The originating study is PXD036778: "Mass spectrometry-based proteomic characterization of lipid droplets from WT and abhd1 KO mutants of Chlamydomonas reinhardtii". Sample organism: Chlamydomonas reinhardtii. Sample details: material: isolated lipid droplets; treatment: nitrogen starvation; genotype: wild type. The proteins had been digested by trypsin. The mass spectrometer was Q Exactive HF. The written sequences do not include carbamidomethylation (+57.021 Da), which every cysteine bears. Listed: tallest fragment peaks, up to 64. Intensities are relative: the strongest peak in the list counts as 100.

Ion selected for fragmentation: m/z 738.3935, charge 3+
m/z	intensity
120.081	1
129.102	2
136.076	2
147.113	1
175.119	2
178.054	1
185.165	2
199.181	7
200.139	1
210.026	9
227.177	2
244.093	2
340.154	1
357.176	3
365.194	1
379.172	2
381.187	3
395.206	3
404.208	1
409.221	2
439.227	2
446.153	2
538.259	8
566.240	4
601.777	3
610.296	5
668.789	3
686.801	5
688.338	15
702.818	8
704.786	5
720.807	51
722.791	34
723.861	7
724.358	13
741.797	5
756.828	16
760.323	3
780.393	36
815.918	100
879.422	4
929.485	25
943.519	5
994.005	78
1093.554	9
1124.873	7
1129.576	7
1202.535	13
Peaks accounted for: y1 +R (175.12), y3 +FS (409.22), y4 +E (538.26), y10(2+) (610.30), y12(2+) +GV (688.34), y13(2+) +A (723.86), y14(2+) +L (780.39), y15(2+) +A (815.92), y17(2+) +NI (929.49), y18(2+) +E (994.01), b2 +LI (227.18), y10-17(2+) (601.78), a2 (199.18), int EN (244.09), int IEN (357.18), immonium F (120.08)
Peptide matches:
  LIENIALAGVPGRQQDEFSR - near certain
Chemical formula: C96H157N29O31; Calculated mass: 2212.1600 Da; Matched intensity: 57%; Bonds covered: 10 of 19; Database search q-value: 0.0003; Taxon: Chlamydomonas reinhardtii